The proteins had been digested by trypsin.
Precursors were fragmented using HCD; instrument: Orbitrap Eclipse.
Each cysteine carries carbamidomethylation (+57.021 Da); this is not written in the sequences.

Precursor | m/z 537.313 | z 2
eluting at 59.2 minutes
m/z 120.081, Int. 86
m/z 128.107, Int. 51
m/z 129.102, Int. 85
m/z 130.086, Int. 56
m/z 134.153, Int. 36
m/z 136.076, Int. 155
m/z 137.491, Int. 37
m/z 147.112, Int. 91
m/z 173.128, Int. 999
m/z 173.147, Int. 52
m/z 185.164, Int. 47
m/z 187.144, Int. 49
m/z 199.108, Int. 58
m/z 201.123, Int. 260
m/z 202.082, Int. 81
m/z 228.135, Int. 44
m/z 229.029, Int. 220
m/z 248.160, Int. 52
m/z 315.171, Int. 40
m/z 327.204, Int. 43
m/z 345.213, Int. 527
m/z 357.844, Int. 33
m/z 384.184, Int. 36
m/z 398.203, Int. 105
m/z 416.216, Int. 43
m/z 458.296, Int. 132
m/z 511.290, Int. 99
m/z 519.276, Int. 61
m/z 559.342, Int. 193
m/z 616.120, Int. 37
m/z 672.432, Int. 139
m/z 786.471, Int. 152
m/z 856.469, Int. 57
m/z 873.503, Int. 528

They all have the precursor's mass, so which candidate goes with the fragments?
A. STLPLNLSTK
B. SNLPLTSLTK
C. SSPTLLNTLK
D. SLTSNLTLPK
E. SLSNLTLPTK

Result: E, SLSNLTLPTK. b and y ions with a match: 2 for A, 4 for B, 1 for C, 4 for D and 9 for E.

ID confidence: 99%
Annotated peaks: 129.102 (y1-18) | 130.086 (y1-17) | 147.112 (y1) | 173.128 (a2) | 199.108 (int(PT)) | 201.123 (b2) | 202.082 (int(SN)) | 228.135 (int(NL)) | 248.160 (y2) | 327.204 (y3-18) | 345.213 (y3) | 384.184 (b4-18) | 416.216 (int(SNLT)) | 458.296 (y4) | 559.342 (y5) | 672.432 (y6) | 786.471 (y7) | 856.469 (y8-17) | 873.503 (y8)